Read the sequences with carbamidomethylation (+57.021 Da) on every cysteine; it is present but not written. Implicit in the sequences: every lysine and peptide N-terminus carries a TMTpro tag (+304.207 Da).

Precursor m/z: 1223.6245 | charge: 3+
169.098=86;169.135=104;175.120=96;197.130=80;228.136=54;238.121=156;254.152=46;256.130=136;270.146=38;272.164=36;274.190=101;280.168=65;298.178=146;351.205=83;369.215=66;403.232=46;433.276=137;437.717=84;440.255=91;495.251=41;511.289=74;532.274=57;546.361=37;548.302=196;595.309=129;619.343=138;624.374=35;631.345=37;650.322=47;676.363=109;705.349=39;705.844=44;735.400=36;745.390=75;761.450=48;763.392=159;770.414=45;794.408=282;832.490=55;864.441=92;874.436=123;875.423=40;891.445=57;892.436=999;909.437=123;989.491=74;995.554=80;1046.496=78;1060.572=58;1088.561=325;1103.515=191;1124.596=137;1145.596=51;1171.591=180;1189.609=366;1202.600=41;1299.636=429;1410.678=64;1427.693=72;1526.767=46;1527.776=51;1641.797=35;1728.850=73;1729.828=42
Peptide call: QDAGSEPVTPASLAALQSDVQPVGHDYVEEVR
Probability correct: 0.99
Modified residues: only the fixed ones
Monoisotopic mass: 3667.8290 Da
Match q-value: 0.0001
Observed mass: 3667.852 Da
Residues whose order the peaks leave open: P10-S18, P22-V23
Peak assignments: {"175.120": "y1+", "274.190": "y2+", "403.232": "y3+", "532.274": "y4+", "631.345": "y5+", "794.408": "y6+", "909.437": "y7+", "1046.496": "y8+", "1103.515": "y9+", "1299.636": "y11+", "650.322": "y11++", "1427.693": "y12+", "1526.767": "y13+", "1641.797": "y14+", "433.276": "b1+", "548.302": "b2+", "619.343": "b3+", "676.363": "b4+", "763.392": "b5+", "892.436": "b6+", "989.491": "b7+", "1088.561": "b8+", "1189.609": "b9+", "1410.678": "y12-NH3+", "705.349": "y12-H2O++", "705.844": "y12-NH3++", "745.390": "b5-H2O+", "1171.591": "b9-H2O+", "735.400": "a5+", "864.441": "a6+", "1060.572": "a8+", "169.098": "internal PA", "169.135": "internal PV-CO", "197.130": "internal PV", "228.136": "internal VQ", "238.121": "internal PAS-H2O", "254.152": "internal PVG", "256.130": "internal PAS", "270.146": "internal TPA", "272.164": "internal ASL", "280.168": "internal PVT-H2O", "298.178": "internal PVT", "369.215": "internal VTPA", "440.255": "internal PASLA", "511.289": "internal PASLAA", "1527.776": "y13+ 13C"}

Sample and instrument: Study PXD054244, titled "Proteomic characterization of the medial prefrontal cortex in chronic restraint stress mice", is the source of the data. Origin (species): Mus musculus. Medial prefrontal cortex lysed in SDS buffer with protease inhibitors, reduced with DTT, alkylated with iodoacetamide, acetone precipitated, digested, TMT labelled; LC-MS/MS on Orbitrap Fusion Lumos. Sample details: material: medial prefrontal cortex. Digestion protease: trypsin. The spectra were recorded on Orbitrap Fusion Lumos.